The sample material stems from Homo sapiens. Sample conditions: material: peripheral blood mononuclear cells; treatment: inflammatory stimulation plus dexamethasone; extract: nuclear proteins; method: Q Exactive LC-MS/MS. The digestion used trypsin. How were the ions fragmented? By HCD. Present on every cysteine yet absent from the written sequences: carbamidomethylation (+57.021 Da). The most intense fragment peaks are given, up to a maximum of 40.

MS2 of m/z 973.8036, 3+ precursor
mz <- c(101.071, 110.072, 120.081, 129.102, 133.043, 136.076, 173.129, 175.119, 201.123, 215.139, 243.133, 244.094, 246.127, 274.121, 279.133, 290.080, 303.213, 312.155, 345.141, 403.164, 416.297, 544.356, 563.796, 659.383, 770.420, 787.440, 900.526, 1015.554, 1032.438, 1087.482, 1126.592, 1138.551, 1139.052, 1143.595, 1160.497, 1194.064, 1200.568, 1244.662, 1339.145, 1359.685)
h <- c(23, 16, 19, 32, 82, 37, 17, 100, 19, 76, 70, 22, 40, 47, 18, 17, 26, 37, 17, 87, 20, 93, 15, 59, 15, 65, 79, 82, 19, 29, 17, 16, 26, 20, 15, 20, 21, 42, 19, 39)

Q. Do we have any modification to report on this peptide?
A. No, nothing to report.

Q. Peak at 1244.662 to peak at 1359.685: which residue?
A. Gap: 115.023 | Match: aspartate (D) | Residue mass: 115.027

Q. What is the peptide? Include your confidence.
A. IECLQGDRDLCSLDTQDLQDQLKR (secure, 99%)

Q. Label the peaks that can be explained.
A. 101.071 = Imm-Q | 133.043 = Imm-C(cam) | 173.129 = internal-SL-CO | 175.119 = y1 | 201.123 = internal-SL | 215.139 = a2 | 243.133 = b2 | 244.094 = internal-QD | 246.127 = internal-CL-CO | 274.121 = internal-CL | 290.080 = internal-EC | 303.213 = y2 | 345.141 = internal-DTQ | 403.164 = b3 | 416.297 = y3 | 544.356 = y4 | 563.796 = y9-NH3^2 | 659.383 = y5 | 770.420 = y6-NH3 | 787.440 = y6 | 900.526 = y7 | 1015.554 = y8 | 1087.482 = b9 | 1126.592 = y9-NH3 | 1138.551 = y19^2 | 1139.052 = y19^2 iso1 | 1194.064 = y20-NH3^2 | 1200.568 = b10 | 1244.662 = y10 | 1339.145 = y22^2 | 1359.685 = y11

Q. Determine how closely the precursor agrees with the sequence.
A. Calculation gives m/z 973.8027, hence an error of +0.9 ppm.

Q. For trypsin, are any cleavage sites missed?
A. The number of missed sites is 2: after R8 and K23.